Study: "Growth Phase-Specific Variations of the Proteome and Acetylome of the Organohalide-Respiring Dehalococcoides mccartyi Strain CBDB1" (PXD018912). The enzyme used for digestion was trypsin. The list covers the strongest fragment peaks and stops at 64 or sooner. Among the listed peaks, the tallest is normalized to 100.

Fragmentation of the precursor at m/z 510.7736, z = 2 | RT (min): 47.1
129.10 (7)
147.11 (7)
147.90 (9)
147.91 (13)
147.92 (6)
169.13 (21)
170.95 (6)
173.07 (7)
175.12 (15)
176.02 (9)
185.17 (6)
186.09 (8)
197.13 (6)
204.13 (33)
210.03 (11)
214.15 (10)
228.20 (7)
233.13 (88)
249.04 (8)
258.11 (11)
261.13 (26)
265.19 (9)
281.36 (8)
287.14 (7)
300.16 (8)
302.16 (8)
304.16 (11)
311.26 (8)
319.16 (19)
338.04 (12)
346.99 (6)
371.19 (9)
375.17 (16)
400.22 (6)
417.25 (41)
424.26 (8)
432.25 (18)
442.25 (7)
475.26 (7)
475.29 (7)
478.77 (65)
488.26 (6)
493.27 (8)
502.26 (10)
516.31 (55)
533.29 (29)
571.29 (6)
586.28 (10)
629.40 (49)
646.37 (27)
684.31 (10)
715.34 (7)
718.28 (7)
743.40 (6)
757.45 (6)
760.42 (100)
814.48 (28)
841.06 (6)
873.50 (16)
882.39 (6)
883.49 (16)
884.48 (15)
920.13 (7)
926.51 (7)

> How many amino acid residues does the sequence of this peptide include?
9 residues in total.

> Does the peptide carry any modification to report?
Yes. Modification entry: oxidation on M1.

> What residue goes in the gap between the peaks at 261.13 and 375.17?
Taking the difference yields 114.04, in agreement with asparagine (N), residue mass 114.04.

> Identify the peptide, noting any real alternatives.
{"M(ox)INLTIDGK": 0.99}

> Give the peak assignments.
129.10 [y1-18] | 147.11 [y1] | 197.13 [b2-64] | 204.13 [y2] | 233.13 [a2] | 261.13 [b2] | 319.16 [y3] | 375.17 [b3] | 424.26 [b4-64] | 432.25 [y4] | 478.77 [precursor-64^2] | 488.26 [b4] | 502.26 [precursor-17^2] | 533.29 [y5] | 571.29 [b5-18] | 646.37 [y6] | 760.42 [y7] | 873.50 [y8]
Another precursor seems to contribute: IGEASQQGQLVIER, 3+, precursor 509.94. Ions: 175.12 [y1] | 300.16 [b3] | 304.16 [y2] | 371.19 [b4] | 417.25 [y3] | 516.31 [y4] | 586.28 [b6] | 629.40 [y5] | 757.45 [y6] | 814.48 [y7]